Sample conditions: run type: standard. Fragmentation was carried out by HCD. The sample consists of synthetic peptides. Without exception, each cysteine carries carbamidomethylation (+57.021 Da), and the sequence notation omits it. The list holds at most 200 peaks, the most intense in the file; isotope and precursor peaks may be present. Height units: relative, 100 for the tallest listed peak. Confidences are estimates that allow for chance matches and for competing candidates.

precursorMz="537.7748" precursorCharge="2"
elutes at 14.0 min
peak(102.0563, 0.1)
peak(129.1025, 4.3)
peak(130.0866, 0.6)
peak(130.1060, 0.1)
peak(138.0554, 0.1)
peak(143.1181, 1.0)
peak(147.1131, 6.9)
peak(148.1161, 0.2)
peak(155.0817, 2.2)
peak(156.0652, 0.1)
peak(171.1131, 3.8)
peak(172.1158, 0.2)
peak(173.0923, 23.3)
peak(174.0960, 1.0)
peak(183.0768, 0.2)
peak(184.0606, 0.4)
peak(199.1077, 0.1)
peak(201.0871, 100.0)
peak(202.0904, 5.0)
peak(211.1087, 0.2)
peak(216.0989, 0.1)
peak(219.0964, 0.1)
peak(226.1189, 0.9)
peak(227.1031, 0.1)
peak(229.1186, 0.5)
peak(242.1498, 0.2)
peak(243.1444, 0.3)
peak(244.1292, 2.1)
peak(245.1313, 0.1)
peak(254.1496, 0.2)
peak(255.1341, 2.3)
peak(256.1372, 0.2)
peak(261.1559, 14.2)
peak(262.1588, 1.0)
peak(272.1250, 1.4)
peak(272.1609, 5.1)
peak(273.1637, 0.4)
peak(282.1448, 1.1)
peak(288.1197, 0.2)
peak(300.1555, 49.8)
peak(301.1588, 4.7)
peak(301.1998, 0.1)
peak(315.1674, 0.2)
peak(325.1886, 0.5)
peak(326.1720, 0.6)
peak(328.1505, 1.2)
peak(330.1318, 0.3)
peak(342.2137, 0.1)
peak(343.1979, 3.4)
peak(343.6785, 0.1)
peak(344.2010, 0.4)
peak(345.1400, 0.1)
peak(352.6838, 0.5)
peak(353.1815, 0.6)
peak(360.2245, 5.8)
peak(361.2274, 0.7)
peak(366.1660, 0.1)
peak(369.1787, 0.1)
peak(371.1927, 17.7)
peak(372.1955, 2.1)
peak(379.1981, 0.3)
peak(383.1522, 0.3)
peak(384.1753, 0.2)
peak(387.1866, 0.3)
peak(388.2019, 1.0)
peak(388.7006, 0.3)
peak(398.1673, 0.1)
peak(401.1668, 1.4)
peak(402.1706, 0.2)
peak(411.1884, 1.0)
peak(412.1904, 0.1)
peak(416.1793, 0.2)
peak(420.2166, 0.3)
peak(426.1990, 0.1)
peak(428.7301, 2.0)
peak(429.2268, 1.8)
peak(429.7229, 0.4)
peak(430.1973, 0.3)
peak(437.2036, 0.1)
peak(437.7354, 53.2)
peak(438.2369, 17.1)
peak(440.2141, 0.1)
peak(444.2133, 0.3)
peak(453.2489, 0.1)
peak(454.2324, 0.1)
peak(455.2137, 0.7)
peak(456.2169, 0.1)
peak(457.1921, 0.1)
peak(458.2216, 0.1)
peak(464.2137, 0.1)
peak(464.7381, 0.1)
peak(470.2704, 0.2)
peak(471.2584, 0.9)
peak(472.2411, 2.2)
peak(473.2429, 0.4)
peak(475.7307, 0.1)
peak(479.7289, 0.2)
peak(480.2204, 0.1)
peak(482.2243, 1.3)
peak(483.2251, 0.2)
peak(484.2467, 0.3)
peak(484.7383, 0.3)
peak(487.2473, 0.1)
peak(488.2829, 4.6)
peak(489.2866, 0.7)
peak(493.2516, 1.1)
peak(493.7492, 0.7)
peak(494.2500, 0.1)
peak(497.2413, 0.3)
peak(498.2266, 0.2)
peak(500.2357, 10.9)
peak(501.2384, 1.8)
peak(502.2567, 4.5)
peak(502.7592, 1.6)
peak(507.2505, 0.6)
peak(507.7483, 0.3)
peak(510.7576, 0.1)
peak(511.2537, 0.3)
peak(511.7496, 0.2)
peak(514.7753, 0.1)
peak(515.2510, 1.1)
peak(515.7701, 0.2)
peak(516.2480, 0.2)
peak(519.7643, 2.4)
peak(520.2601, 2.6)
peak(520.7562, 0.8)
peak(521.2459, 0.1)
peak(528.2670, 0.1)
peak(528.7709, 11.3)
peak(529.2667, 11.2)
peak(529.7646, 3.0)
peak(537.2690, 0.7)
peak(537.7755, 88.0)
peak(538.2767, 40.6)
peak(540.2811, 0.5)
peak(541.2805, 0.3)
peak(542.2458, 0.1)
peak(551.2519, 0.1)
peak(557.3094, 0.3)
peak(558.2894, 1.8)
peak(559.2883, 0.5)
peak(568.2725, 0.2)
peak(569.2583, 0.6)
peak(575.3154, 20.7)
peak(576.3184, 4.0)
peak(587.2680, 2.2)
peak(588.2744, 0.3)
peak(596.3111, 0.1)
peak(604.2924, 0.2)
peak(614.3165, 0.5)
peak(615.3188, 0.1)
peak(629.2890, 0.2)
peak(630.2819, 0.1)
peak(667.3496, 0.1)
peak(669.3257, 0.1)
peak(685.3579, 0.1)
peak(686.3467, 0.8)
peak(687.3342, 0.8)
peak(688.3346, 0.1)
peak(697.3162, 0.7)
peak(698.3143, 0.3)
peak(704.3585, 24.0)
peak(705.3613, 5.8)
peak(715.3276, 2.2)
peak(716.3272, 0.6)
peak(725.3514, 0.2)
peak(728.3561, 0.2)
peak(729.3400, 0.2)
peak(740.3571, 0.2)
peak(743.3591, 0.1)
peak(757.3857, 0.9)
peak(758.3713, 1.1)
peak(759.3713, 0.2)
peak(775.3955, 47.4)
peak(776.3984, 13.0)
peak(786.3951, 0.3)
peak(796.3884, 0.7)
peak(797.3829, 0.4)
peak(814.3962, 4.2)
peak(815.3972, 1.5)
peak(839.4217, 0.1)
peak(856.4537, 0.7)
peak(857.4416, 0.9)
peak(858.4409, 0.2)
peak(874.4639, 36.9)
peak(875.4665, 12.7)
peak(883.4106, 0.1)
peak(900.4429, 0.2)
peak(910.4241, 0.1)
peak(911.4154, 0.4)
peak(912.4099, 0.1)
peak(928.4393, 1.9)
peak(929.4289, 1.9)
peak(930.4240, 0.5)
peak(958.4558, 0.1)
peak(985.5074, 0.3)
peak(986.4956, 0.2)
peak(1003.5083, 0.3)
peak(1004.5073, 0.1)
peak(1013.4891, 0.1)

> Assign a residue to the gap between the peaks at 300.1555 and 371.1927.
The gap is 71.0372, which matches alanine (A), residue mass 71.0371.

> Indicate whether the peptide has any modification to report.
No, none.

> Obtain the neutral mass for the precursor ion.
1073.535 Da. Working: subtract the proton mass 1.00728 from the m/z, then multiply by 2.

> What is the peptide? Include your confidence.
AEVAESQVNK
How sure: very high, 99%

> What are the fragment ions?
147.1131 → y_1
261.1559 → y_2
360.2245 → y_3
488.2829 → y_4
575.3154 → y_5
704.3585 → y_6
352.6838 → y_6++
775.3955 → y_7
388.2019 → y_7++
874.4639 → y_8
437.7354 → y_8++
1003.5083 → y_9
502.2567 → y_9++
201.0871 → b_2
300.1555 → b_3
371.1927 → b_4
500.2357 → b_5
587.2680 → b_6
715.3276 → b_7
814.3962 → b_8
928.4393 → b_9
129.1025 → y_1-H2O
130.0866 → y_1-NH3
243.1444 → y_2-H2O
244.1292 → y_2-NH3
342.2137 → y_3-H2O
343.1979 → y_3-NH3
470.2704 → y_4-H2O
471.2584 → y_4-NH3
557.3094 → y_5-H2O
558.2894 → y_5-NH3
686.3467 → y_6-H2O
687.3342 → y_6-NH3
343.6785 → y_6-H2O++
757.3857 → y_7-H2O
758.3713 → y_7-NH3
379.1981 → y_7-H2O++
856.4537 → y_8-H2O
857.4416 → y_8-NH3
428.7301 → y_8-H2O++
493.2516 → y_9-H2O++
183.0768 → b_2-H2O
282.1448 → b_3-H2O
353.1815 → b_4-H2O
482.2243 → b_5-H2O
569.2583 → b_6-H2O
697.3162 → b_7-H2O
796.3884 → b_8-H2O
910.4241 → b_9-H2O
911.4154 → b_9-NH3
173.0923 → a_2
272.1609 → a_3
472.2411 → a_5
786.3951 → a_8
900.4429 → a_9
528.7709 → p-H2O++
537.7755 → p++
143.1181 → internal-VA-CO
171.1131 → internal-VA
211.1087 → internal-EV-H2O
216.0989 → internal-SQ
229.1186 → internal-EV
288.1197 → internal-AES
315.1674 → internal-SQV
345.1400 → internal-ESQ
387.1866 → internal-VAES
416.1793 → internal-AESQ
102.0563 → imm(E)
130.1060 → y_1-H2O 13C
148.1161 → y_1 13C
172.1158 → internal-VA 13C
174.0960 → a_2 13C
202.0904 → b_2 13C
245.1313 → y_2-NH3 13C
262.1588 → y_2 13C
273.1637 → a_3 13C
301.1588 → b_3 13C
344.2010 → y_3-NH3 13C
361.2274 → y_3 13C
372.1955 → b_4 13C
388.7006 → y_7++ 13C
438.2369 → y_8++ 13C
473.2429 → a_5 13C
483.2251 → b_5-H2O 13C
489.2866 → y_4 13C
493.7492 → y_9-H2O++ 13C
494.2500 → y_9-H2O++ 13C2
501.2384 → b_5 13C
502.7592 → y_9++ 13C
538.2767 → p++ 13C
559.2883 → y_5-NH3 13C
576.3184 → y_5 13C
588.2744 → b_6 13C
688.3346 → y_6-NH3 13C
698.3143 → b_7-H2O 13C
705.3613 → y_6 13C
716.3272 → b_7 13C
759.3713 → y_7-NH3 13C
776.3984 → y_7 13C
815.3972 → b_8 13C
858.4409 → y_8-NH3 13C
875.4665 → y_8 13C
1004.5073 → y_9 13C

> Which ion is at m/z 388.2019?
Ion y_7++ is the peak at m/z 388.2019: the last 7 residues (AESQVNK), charge 2+.

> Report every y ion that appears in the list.
y1, y2, y3, y4, y5, y6, y7, y8 and y9.

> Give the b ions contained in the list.
b2, b3, b4, b5, b6, b7, b8 and b9.